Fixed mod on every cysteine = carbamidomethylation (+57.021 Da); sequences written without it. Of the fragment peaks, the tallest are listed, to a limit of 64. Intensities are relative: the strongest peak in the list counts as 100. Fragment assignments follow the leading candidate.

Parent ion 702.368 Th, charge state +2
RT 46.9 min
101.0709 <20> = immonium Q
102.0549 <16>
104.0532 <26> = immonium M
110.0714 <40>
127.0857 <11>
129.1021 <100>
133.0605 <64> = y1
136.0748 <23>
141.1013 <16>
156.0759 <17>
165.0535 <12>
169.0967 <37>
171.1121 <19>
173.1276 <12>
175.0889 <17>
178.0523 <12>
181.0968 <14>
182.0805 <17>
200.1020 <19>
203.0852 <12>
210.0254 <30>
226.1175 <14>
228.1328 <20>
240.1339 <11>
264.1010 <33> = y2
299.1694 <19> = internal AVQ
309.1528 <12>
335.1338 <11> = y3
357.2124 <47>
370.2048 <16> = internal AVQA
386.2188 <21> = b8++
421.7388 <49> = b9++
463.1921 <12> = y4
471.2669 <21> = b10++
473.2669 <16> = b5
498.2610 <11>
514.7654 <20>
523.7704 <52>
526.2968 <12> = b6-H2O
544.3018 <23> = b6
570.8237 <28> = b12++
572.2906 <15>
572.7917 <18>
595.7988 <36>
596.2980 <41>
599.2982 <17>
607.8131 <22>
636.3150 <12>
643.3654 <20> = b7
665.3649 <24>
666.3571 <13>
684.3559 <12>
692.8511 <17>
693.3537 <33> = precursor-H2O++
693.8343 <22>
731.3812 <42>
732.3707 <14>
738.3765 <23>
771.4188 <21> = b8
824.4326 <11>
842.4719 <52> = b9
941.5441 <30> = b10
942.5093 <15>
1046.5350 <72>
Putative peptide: GTSKVAVQAVQAMN [99%]
Molecular formula: C58H102N18O20S; Share of listed intensity explained: 34%; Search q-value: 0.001; Measured neutral mass: 1402.721 Da

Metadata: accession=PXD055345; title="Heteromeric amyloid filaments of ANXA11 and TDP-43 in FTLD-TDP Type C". The sample material stems from Homo sapiens. Proteolytic enzyme: chymotrypsin. Instrument: Q Exactive Plus, HCD.